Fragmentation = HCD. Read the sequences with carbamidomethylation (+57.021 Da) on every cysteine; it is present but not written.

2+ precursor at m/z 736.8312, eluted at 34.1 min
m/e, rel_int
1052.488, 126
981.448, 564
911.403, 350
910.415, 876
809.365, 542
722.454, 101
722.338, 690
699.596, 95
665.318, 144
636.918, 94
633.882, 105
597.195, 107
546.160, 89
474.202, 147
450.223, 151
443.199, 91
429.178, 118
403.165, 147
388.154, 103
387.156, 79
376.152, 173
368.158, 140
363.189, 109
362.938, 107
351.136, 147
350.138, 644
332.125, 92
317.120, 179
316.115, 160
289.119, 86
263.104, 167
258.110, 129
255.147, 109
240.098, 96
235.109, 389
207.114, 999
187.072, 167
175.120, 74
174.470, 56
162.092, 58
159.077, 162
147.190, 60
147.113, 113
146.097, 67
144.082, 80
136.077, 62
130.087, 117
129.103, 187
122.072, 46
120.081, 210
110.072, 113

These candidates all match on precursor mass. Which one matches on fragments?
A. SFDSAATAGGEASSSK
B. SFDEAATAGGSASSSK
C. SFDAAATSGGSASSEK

(C)
Compare the matched b and y ions: 5 for A, 3 for B and 11 for C.

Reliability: 99%
Explained peaks:
| m/z | ion |
|---|---|
| 120.081 | imm. F |
| 129.103 | y1-H2O |
| 130.087 | y1-NH3 |
| 147.113 | y1 |
| 159.077 | internal SA |
| 187.072 | internal DA |
| 207.114 | a2 |
| 235.109 | b2 |
| 258.110 | internal DAA |
| 263.104 | internal FD |
| 332.125 | b3-H2O |
| 350.138 | b3 |
| 363.189 | y3 |
| 403.165 | b4-H2O |
| 450.223 | y4 |
| 474.202 | b5-H2O |
| 665.318 | y7 |
| 722.338 | y8 |
| 809.365 | y9 |
| 910.415 | y10 |
| 981.448 | y11 |
| 1052.488 | y12 |